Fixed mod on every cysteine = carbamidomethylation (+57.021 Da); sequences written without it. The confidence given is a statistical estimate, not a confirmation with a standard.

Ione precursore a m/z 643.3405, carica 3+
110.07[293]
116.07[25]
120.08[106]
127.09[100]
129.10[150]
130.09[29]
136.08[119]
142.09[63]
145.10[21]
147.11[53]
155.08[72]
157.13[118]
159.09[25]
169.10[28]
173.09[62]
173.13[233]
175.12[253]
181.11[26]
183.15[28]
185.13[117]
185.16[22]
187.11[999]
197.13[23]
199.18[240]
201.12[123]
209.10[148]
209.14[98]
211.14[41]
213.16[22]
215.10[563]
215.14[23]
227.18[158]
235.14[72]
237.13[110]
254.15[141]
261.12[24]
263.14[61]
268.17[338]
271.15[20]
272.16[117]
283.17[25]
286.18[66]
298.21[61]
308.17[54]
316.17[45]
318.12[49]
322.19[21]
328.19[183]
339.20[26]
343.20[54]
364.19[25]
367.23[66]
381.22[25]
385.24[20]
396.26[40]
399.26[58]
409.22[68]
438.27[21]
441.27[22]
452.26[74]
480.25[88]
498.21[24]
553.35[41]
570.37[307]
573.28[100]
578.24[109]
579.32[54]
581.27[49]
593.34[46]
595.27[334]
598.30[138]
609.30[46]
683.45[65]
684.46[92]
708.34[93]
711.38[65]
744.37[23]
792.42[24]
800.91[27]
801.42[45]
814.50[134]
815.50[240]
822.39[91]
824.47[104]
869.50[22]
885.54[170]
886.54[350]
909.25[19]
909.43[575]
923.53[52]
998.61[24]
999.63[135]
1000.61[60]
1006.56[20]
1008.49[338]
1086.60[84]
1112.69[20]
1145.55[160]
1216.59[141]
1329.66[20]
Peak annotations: [(175.12, "y_1 +R"), (498.21, "y_3 +YC"), (595.27, "y_4 +P"), (708.34, "y_5 +L"), (822.39, "y_6 +N"), (909.43, "y_7 +S"), (1008.49, "y_8 +V"), (1145.55, "y_9 +H"), (573.28, "y_9++"), (1216.59, "y_10 +A"), (1329.66, "y_11 +I"), (744.37, "y_13++ +AS"), (800.91, "y_14++ +L"), (215.10, "b_2 +DV"), (328.19, "b_3 +I"), (441.27, "b_4 +L"), (318.12, "y_2-NH3"), (578.24, "y_4-NH3"), (187.11, "a_2"), (157.13, "int. LA-CO"), (173.13, "int. SI-CO"), (181.11, "int. AH-CO"), (183.15, "int. LP-CO"), (185.13, "int. LA"), (185.16, "int. VI-CO"), (199.18, "int. IL-CO"), (201.12, "int. SI"), (209.10, "int. AH"), (209.14, "int. HV-CO"), (211.14, "int. LP"), (213.16, "int. VI"), (227.18, "int. IL"), (237.13, "int. HV"), (254.15, "int. LAS-H2O"), (261.12, "int. PY"), (272.16, "int. LAS"), (298.21, "int. ILA"), (308.17, "int. AHV"), (322.19, "int. IAH"), (343.20, "int. ASIA"), (385.24, "int. ILAS"), (409.22, "int. SIAH"), (110.07, "imm. H"), (136.08, "imm. Y"), (801.42, "y_14++ M+1")]
Interpretation: DVILASIAHVSNLPYCR, 99%
PTMs: only the fixed ones
Calculated mass: 1926.9986 Da
Share of listed intensity explained: 61%
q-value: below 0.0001
Protein's organism: Neurospora crassa
Observed mass: 1927.000 Da

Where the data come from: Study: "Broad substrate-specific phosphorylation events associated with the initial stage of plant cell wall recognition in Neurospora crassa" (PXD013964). The sample material stems from Neurospora crassa. Proteins were proteolysed with trypsin. Data acquired on Q Exactive.